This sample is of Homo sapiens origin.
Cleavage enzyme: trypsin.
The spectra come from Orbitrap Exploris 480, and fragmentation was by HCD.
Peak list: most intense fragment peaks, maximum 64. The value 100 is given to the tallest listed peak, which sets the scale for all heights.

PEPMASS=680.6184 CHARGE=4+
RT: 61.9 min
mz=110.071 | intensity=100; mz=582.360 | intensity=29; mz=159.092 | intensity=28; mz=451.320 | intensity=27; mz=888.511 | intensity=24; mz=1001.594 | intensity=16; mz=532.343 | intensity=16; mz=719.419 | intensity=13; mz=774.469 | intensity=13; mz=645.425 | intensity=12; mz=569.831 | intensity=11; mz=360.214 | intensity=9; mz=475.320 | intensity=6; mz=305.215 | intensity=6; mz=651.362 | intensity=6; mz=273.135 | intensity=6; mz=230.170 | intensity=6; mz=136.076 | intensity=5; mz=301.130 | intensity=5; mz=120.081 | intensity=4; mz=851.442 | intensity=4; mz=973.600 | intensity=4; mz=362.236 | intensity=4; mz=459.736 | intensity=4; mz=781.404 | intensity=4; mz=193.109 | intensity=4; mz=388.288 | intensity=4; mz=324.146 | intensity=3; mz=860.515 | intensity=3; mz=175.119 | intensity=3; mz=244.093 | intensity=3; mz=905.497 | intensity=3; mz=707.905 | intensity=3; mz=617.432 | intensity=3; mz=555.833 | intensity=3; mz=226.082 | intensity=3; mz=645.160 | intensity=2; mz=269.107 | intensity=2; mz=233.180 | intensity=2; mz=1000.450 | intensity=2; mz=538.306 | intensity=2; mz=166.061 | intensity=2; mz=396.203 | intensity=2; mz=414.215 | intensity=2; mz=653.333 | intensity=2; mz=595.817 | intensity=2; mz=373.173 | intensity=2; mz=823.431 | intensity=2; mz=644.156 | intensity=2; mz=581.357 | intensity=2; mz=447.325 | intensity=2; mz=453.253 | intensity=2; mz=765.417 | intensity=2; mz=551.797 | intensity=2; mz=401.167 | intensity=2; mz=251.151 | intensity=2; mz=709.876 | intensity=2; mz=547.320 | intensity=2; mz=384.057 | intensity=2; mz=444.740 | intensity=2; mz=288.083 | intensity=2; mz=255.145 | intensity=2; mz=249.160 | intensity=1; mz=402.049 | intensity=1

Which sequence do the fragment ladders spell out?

With a charge of 4+, the precursor at m/z 680.6184 amounts to 2718.444 Da as a neutral molecule.

The y ions, taken from the C-terminus, build up from water plus a proton (19.018):
y1 451.320: +432.302 = K(+304.21)
y2 582.360: +131.040 = M
y3 719.419: +137.059 = H
y4 905.497: +186.078 = W
Last y ion to MH+: 1813.95 = a gap, not read here

b series, read from the N-terminus, starting from a proton (1.007):
b1 362.236: +361.229 = G with the terminal +304.21
b2 475.320: +113.084 = L/I
b3 532.343: +57.023 = G
b4 645.425: +113.082 = L/I
b5 774.469: +129.044 = E
b6 888.511: +114.042 = N
b7 1001.594: +113.083 = L/I

Between the cleavages of b 1001.594 and y 905.497, by the precursor mass: 813.37 = a gap, not read here

Reading, N- to C-terminus: (tmtpro)-GLGLENL[813.37 Da]WHMK(tmtpro) (unresolved stretches are given as masses). L is written for L/I.

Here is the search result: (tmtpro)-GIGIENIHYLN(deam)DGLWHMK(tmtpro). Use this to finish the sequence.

HYLN(deam)DGL weighs 813.366, for the gap of 813.37.
Whole peptide: calculated 2718.445 Da, measured 2718.444.

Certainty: 99%
Fragment assignments: y1 +K(tmtpro) at 451.320; y2 +M at 582.360; y3 +H at 719.419; y3++ at 360.214; y4 +W at 905.497; y4++ at 453.253; y6++ +GL at 538.306; y7++ +D at 595.817; y8++ +N(deam) at 653.333; y9++ +L at 709.876; b1 +(tmtpro)-G at 362.236; b2 +I at 475.320; b3 +G at 532.343; b4 +I at 645.425; b5 +E at 774.469; b6 +N at 888.511; b7 +I at 1001.594; b8++ +H at 569.831; b9++ +Y at 651.362; b10++ +L at 707.905; b11++ +N(deam) at 765.417; b13++ +DG at 851.442; y4-NH3++ at 444.740; a2 at 447.325; a4 at 617.432; a6 at 860.515; a7 at 973.600; internal EN-H2O at 226.082; internal EN at 244.093; internal IH at 251.151; internal HM at 269.107; internal HY-CO at 273.135; internal N(deam)DG at 288.083; internal HY at 301.130; internal WH at 324.146; internal LN(deam)DG at 401.167; internal IHY at 414.215; Imm-H at 110.071; Imm-Y at 136.076; Imm-W at 159.092; whole tag at 305.215